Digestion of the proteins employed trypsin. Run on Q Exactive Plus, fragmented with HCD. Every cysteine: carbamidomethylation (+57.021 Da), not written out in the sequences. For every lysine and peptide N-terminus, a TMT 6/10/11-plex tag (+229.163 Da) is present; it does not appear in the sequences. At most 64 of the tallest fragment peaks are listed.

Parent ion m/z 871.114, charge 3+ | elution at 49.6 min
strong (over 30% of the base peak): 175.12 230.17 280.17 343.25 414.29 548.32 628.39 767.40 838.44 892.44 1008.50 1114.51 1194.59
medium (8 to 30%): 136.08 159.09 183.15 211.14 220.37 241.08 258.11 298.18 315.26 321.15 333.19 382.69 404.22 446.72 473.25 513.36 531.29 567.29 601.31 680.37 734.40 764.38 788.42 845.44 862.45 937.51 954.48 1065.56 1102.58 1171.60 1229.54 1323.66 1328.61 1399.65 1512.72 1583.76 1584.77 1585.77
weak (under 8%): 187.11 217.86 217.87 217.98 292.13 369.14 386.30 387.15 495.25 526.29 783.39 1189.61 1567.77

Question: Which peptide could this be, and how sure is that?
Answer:
  QDQYQPLSVEEQVASLYAGTR [almost certain, 99%]

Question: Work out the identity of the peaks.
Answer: [(136.08, "imm. Y"), (175.12, "y1"), (230.17, "whole tag"), (280.17, "int PLS-18"), (292.13, "int YAG"), (298.18, "int PLS"), (333.19, "y3"), (369.14, "int EEQ-18"), (387.15, "int EEQ"), (404.22, "y4"), (473.25, "b2"), (526.29, "int PLSVE"), (567.29, "y5"), (601.31, "b3"), (680.37, "y6"), (764.38, "b4"), (767.40, "y7"), (838.44, "y8"), (892.44, "b5"), (937.51, "y9"), (1065.56, "y10"), (1102.58, "b7"), (1171.60, "b8-18"), (1189.61, "b8"), (1323.66, "y12")]
Probable co-eluting peptide: LAVDCGYWPLYR/2 at m/z 871.45, with b2 414.29, b3 513.36, y4 548.32, b4 628.39, y5 734.40, b5 788.42, b6 845.44, y7 954.48, b7 1008.50, y8 1114.51, b8 1194.59, y9 1229.54, y10 1328.61, y11 1399.65